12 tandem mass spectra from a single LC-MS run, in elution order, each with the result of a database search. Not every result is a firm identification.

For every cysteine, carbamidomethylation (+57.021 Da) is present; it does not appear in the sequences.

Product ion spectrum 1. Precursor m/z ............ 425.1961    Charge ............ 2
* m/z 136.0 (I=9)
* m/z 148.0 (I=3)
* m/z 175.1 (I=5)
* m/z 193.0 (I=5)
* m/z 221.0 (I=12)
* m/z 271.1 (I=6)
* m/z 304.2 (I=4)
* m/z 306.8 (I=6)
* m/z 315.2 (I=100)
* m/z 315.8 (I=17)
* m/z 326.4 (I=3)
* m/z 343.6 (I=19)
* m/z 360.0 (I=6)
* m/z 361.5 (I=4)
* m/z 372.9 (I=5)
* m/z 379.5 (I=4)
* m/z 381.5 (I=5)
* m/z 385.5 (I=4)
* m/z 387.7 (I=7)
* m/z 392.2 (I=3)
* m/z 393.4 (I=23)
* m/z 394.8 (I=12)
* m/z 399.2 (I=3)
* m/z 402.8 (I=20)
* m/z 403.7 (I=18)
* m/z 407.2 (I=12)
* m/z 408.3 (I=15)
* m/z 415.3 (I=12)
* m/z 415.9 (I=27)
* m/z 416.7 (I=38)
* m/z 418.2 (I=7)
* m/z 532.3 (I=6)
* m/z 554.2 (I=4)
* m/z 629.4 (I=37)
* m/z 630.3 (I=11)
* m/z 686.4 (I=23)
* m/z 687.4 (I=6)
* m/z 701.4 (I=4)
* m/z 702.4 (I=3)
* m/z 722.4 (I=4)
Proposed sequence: YGPNNER
ID confidence: fairly confident, 95%
Peak assignments: 175.1 -> y1 | 193.0 -> a2 | 221.0 -> b2 | 304.2 -> y2 | 315.2 -> y5^2+ | 343.6 -> y6^2+ | 418.2 -> y3 | 532.3 -> y4 | 629.4 -> y5 | 630.3 -> y5 isotope | 686.4 -> y6 | 687.4 -> y6 isotope

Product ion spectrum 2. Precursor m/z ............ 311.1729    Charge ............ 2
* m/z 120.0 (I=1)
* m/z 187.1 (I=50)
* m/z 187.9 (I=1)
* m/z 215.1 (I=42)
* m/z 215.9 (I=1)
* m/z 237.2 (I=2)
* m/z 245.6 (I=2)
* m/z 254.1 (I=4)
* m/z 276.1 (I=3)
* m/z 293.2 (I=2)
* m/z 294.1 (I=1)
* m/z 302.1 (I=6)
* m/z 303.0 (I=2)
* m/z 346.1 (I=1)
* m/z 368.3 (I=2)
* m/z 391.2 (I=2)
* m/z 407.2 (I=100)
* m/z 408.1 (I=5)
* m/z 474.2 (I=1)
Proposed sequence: no reliable match

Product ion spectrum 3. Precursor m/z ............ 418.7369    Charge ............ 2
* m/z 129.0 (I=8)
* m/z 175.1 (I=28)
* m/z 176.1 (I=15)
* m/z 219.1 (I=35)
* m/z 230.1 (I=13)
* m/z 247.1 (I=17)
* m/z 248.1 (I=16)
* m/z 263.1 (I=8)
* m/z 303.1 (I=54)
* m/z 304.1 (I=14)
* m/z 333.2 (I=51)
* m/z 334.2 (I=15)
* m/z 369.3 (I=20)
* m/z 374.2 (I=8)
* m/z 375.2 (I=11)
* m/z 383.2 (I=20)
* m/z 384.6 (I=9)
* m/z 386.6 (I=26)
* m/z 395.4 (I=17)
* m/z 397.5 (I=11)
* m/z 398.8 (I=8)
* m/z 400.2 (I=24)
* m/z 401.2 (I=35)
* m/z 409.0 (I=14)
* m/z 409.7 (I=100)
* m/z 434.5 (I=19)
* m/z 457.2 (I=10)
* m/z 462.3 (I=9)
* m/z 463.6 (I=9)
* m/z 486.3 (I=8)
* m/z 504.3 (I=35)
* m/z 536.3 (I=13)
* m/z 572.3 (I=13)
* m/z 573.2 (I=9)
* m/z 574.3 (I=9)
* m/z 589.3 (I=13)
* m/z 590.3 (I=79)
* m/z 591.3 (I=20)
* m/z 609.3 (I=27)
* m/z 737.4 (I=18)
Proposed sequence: unknown

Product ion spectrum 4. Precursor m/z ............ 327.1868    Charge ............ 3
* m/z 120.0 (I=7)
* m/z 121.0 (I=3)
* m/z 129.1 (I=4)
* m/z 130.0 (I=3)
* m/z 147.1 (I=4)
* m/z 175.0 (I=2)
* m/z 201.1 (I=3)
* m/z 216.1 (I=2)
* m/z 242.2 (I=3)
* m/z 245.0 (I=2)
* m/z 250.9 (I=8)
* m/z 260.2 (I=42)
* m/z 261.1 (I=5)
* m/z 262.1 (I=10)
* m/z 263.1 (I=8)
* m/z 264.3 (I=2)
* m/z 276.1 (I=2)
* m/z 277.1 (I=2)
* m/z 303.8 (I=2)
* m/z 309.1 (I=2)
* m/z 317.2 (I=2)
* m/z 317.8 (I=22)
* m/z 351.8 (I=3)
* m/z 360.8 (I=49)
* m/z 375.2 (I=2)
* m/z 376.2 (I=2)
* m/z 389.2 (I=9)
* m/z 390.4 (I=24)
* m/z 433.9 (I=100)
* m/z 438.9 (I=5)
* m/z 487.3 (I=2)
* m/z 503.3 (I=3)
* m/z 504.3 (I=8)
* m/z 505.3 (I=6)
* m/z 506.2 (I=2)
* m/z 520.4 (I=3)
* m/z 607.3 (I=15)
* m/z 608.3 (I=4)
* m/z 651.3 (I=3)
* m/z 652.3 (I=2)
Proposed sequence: ISKFEDIK
ID confidence: confident, 99%
Peak assignments: 120.0 -> Imm-F | 129.1 -> y1-18 | 147.1 -> y1 | 201.1 -> b2 | 242.2 -> y2-18 | 260.2 -> y2 | 317.8 -> y5-17^2+ | 360.8 -> b6^2+ | 375.2 -> y3 | 390.4 -> y6^2+ | 433.9 -> y7^2+ | 504.3 -> y4 | 651.3 -> y5 | 652.3 -> y5 isotope

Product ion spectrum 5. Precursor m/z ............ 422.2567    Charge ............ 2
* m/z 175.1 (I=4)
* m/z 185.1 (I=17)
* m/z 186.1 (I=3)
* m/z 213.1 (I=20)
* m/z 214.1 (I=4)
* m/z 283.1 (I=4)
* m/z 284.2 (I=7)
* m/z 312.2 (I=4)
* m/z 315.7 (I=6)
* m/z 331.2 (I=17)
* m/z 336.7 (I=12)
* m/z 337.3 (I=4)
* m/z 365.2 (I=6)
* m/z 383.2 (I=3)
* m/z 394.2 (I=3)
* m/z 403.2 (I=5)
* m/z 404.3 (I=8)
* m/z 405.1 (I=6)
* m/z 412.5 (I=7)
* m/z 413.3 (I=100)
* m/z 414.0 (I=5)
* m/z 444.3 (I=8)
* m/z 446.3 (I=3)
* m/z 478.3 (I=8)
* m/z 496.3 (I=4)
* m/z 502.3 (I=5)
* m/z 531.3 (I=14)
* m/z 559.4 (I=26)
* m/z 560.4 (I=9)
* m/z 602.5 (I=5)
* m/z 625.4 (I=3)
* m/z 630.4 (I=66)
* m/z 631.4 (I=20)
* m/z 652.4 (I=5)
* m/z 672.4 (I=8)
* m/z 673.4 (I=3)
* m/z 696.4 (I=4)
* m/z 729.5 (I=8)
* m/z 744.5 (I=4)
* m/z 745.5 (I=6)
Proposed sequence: QLASLGVR
ID confidence: fairly confident, 95%
Peak assignments: 175.1 -> y1 | 331.2 -> y3 | 383.2 -> b4-17 | 413.3 -> prec-18^2+ | 444.3 -> y4 | 496.3 -> b5-17 | 531.3 -> y5 | 602.5 -> y6 | 652.4 -> b7-17

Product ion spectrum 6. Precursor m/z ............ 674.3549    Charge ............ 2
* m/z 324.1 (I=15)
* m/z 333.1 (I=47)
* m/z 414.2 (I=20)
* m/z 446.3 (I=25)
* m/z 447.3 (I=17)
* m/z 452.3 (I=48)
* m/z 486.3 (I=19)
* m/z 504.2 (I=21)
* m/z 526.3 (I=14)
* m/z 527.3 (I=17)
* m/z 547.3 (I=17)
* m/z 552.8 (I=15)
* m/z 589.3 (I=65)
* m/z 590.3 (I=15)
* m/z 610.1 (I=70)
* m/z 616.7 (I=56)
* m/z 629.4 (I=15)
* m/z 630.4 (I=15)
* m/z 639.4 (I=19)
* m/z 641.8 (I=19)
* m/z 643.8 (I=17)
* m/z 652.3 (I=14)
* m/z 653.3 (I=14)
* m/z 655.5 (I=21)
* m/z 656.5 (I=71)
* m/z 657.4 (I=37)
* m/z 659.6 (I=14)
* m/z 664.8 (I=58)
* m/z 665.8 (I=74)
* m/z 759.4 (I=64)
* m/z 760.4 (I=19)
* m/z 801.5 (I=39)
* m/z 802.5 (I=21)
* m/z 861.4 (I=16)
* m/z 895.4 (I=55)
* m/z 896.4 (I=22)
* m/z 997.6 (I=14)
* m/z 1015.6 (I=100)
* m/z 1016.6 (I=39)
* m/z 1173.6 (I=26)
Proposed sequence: GYLGRPDLTAER
ID confidence: leaning, 65%
Alternatives: other, doubtful, 35%
Peak assignments: 547.3 -> b5 | 589.3 -> y5 | 590.3 -> y5 isotope | 665.8 -> prec-18^2+ | 759.4 -> b7 | 760.4 -> b7 isotope | 801.5 -> y7 | 802.5 -> y7 isotope | 997.6 -> y9-17 | 1173.6 -> b11

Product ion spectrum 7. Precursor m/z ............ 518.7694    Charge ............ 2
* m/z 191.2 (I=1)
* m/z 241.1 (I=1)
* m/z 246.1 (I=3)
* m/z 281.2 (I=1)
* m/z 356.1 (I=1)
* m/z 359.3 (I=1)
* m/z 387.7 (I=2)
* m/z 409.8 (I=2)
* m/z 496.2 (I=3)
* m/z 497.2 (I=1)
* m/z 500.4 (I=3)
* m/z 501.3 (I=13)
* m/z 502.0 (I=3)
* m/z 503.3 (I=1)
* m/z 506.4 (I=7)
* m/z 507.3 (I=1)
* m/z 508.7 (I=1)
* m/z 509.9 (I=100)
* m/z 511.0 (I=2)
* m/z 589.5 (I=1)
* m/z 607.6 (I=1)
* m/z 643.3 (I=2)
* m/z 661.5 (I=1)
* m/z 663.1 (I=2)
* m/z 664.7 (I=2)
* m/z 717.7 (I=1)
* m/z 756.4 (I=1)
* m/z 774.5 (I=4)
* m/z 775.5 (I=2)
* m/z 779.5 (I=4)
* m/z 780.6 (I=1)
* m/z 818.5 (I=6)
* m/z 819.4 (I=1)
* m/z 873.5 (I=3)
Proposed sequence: QEDGTFIVK
ID confidence: fairly confident, 90%
Peak assignments: 246.1 -> y2 | 359.3 -> y3 | 506.4 -> y4 | 507.3 -> y4 isotope | 509.9 -> prec-18^2+ | 774.5 -> b7-17 | 775.5 -> b7-17 isotope | 779.5 -> y7 | 780.6 -> y7 isotope | 873.5 -> b8-17

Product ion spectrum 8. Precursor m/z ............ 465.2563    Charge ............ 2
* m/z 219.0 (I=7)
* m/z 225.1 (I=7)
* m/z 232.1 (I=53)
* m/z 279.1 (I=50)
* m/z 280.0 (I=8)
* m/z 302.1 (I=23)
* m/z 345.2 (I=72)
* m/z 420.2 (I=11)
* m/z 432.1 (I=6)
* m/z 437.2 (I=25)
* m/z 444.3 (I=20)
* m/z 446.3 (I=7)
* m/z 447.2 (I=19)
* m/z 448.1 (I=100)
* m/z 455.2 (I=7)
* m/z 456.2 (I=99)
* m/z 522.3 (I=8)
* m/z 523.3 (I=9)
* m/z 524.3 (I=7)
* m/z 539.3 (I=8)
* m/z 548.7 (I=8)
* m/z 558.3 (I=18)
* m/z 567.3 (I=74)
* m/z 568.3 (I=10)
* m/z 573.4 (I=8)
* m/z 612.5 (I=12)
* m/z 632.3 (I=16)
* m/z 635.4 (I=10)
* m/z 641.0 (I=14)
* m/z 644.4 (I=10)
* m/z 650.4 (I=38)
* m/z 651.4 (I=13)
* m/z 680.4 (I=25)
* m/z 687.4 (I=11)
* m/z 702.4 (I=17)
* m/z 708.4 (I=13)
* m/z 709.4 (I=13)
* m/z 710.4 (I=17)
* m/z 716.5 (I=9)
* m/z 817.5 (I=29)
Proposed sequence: ELENVLGR
ID confidence: fairly confident, 95%
Peak assignments: 225.1 -> b2-18 | 232.1 -> y2 | 345.2 -> y3 | 444.3 -> y4 | 456.2 -> prec-18^2+ | 558.3 -> y5 | 567.3 -> b5-18 | 680.4 -> b6-18 | 687.4 -> y6

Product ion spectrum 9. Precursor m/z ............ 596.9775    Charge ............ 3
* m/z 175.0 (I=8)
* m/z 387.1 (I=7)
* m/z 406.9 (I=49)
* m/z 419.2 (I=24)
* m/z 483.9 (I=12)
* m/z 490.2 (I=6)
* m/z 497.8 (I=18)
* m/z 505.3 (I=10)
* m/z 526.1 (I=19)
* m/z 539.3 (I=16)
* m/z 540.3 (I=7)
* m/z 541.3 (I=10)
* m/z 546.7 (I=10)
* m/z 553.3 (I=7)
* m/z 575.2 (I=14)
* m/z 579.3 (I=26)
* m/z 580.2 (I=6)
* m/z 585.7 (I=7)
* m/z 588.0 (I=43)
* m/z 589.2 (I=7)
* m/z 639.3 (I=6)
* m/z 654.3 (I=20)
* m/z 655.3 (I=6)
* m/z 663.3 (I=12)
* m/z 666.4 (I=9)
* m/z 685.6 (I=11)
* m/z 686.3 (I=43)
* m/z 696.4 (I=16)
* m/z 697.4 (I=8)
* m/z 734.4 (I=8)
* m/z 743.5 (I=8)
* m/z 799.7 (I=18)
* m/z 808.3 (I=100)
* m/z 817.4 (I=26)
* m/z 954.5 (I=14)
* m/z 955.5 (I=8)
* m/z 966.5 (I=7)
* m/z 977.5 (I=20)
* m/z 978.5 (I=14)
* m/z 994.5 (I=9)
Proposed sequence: RFDMIANEVGIRPDR
ID confidence: confident, 99%
Peak assignments: 175.0 -> y1 | 387.1 -> y3 | 406.9 -> y7^2+ | 419.2 -> b3 | 639.3 -> y5-17 | 663.3 -> b5 | 686.3 -> y12^2+ | 696.4 -> y6-17 | 697.4 -> y6-17 isotope | 734.4 -> b6 | 743.5 -> y13^2+ | 808.3 -> b14^2+ | 817.4 -> y14^2+ | 977.5 -> b8 | 978.5 -> b8 isotope

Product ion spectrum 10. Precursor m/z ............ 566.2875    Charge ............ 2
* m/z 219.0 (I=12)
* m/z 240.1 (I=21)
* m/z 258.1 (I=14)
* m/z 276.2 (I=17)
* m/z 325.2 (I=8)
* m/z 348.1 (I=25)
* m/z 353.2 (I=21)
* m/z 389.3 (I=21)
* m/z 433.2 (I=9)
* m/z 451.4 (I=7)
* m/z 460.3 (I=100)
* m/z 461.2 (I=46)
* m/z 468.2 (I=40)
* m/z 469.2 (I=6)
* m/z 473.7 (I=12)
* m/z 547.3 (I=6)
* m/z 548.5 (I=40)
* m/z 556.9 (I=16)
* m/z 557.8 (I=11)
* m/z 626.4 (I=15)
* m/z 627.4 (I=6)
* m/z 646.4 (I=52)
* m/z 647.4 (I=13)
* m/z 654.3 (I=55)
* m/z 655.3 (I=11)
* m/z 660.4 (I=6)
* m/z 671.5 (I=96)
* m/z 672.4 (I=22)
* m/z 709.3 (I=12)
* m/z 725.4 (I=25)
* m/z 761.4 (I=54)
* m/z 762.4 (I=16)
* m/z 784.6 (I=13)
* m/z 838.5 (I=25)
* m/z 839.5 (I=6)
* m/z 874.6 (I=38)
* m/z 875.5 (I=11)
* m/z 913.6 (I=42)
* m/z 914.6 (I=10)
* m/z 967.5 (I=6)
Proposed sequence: EQLDWAIEK
ID confidence: confident, 99%
Peak assignments: 240.1 -> b2-18 | 258.1 -> b2 | 276.2 -> y2 | 353.2 -> b3-18 | 389.3 -> y3 | 460.3 -> y4 | 468.2 -> b4-18 | 646.4 -> y5 | 647.4 -> y5 isotope | 654.3 -> b5-18 | 725.4 -> b6-18 | 761.4 -> y6 | 762.4 -> y6 isotope | 838.5 -> b7-18 | 874.6 -> y7 | 875.5 -> y7 isotope | 967.5 -> b8-18

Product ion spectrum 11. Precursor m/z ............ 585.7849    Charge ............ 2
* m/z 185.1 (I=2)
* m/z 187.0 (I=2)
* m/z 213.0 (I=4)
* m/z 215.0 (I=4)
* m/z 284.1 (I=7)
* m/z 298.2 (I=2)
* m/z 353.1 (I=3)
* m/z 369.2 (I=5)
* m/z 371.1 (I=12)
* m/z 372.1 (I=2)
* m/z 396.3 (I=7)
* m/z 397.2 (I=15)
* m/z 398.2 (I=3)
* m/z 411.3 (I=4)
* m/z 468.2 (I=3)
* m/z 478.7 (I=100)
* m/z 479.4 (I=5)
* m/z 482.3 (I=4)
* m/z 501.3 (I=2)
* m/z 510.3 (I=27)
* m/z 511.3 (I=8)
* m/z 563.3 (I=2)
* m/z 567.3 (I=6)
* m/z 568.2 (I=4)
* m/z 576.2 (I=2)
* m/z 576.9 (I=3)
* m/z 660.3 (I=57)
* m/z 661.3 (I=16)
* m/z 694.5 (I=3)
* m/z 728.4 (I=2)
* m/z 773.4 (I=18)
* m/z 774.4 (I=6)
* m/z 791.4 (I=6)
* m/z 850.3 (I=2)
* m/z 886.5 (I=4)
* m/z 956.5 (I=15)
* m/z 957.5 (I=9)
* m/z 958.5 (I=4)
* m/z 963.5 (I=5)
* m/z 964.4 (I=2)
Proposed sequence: unassigned

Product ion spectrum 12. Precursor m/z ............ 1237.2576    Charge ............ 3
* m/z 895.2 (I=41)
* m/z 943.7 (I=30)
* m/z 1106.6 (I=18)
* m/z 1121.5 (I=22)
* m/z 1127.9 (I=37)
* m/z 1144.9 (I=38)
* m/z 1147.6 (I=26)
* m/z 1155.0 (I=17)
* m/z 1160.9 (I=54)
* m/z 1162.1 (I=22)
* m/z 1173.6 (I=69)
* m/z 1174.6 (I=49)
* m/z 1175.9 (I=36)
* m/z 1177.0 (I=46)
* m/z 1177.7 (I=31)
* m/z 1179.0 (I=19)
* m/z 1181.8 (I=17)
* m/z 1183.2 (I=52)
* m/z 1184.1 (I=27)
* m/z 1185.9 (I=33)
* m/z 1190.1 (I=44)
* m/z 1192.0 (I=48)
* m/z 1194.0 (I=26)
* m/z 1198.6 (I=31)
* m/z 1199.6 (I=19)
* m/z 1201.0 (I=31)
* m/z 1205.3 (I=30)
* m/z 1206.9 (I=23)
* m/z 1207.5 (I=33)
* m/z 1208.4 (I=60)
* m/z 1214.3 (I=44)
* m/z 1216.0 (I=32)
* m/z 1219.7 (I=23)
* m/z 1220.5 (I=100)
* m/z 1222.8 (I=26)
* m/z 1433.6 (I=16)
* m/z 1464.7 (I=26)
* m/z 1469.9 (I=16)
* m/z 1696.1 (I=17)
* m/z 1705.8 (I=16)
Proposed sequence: no reliable match

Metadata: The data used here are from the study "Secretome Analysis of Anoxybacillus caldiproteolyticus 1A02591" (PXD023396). Sample organism: Thermaerobacillus caldiproteolyticus. Secreted proteases of a thermophilic deep-sea hydrothermal vent bacterium were surveyed to understand its role in organic nitrogen degradation. The strain was grown in casein medium and the culture supernatant proteome was analysed in a single run. The sample: strain: 1A02591; material: culture supernatant (secretome); medium: casein medium (0.3% casein, 0.2% yeast extract, artificial seawater, pH 7.5); time: 12 h growth at 55°C; extract: TCA/acetone precipitated proteins, trypsin digest; genome: JAEILW000000000. Digest: trypsin. Spectra were acquired by CID fragmentation; the instrument was LTQ Orbitrap Elite. Low-resolution MS/MS; allow 0.5 m/z on fragment masses.